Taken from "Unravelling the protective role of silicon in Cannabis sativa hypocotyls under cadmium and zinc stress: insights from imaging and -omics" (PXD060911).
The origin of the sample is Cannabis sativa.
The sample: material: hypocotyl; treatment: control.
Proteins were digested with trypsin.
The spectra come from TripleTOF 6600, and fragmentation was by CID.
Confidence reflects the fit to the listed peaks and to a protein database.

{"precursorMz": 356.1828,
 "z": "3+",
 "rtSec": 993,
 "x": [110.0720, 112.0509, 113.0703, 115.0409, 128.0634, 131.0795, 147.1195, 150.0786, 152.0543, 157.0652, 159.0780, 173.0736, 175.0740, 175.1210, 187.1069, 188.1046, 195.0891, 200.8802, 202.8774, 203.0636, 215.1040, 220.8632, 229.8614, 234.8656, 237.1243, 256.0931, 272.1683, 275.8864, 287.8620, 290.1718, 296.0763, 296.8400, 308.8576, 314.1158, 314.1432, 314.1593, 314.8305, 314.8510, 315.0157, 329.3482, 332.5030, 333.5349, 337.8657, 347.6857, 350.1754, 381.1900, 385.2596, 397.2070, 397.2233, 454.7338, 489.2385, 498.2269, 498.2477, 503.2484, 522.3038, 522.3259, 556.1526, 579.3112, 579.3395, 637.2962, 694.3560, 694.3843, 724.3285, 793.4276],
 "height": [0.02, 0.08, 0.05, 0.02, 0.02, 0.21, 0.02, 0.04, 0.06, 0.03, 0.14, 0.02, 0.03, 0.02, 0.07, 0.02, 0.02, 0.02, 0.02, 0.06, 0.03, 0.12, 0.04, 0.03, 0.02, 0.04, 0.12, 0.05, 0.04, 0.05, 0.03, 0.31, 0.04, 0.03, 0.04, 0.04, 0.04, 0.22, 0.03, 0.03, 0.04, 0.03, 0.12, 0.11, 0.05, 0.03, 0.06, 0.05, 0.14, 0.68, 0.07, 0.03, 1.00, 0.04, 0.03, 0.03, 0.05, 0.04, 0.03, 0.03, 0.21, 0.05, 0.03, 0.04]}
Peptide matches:
1. ASDVDGHLPR, probability 99%
Mods: none; Bonds covered: 9 of 9; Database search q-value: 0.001; Neutral mass: 1065.527 Da; Order not fixed by the main ion series: none
Ions assigned: {"110.0720": "H immonium", "131.0795": "a2", "159.0780": "b2", "175.0740": "internal SD-28", "175.1210": "y1", "187.1069": "internal DV-28", "195.0891": "internal GH", "203.0636": "internal SD", "215.1040": "internal DV", "256.0931": "b3-18", "272.1683": "y2", "290.1718": "y5(2+)", "332.5030": "y9(3+)", "347.6857": "y6(2+)", "350.1754": "prec-18(3+)", "385.2596": "y3", "397.2233": "y7(2+)", "454.7338": "y8(2+)", "489.2385": "y9-18(2+)", "498.2477": "y9(2+)", "522.3038": "y4", "579.3395": "y5", "694.3560": "y6", "793.4276": "y7"}